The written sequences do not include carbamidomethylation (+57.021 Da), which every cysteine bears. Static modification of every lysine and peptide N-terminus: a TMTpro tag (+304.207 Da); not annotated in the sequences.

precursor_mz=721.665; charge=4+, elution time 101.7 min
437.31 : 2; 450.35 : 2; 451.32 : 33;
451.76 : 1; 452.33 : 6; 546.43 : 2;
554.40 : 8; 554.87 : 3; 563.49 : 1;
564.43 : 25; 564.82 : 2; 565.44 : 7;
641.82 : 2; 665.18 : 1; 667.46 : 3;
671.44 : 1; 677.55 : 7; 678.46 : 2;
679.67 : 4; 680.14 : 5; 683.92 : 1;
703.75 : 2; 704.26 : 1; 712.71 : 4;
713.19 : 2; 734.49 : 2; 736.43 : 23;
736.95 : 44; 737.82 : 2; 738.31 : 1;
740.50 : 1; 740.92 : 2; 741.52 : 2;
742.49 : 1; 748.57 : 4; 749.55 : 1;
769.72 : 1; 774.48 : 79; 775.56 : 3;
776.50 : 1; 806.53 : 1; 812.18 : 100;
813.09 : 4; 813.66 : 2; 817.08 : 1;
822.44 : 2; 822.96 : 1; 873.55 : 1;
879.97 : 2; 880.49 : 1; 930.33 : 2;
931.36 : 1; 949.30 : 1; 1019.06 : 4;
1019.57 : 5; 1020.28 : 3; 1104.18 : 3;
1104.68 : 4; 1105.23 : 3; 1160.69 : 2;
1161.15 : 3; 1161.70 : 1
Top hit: KEAGIPEFYDYDVALIK
Confidence: almost certain
Modified residues: only the fixed ones
Chemical formula: C117[13C]21H214N22[15N]6O37
Matched intensity: 19%
Measured neutral mass: 2882.631 Da
Fragment ions: 451.32 [y1+]; 564.43 [y2+]; 677.55 [y3+]; 1019.06 [b12++]; 748.57 [y4+]; 1104.18 [b14++]; 667.46 [b7++]; 678.46 [y3+ iso1]; 740.92 [b8++]; 749.55 [y4+ iso1]

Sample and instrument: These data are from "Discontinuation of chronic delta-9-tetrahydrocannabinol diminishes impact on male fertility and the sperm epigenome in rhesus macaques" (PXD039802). Biological source: Macaca mulatta. Conditions of this sample: run type: fraction series; material: seminal fluid; mixed conditions: pre-THC, moderate THC, heavy THC and post-discontinuation samples plus pooled reference. Digest: trypsin. Recorded on Orbitrap Fusion. Fragments were measured at unit resolution, so match them within 0.5 m/z.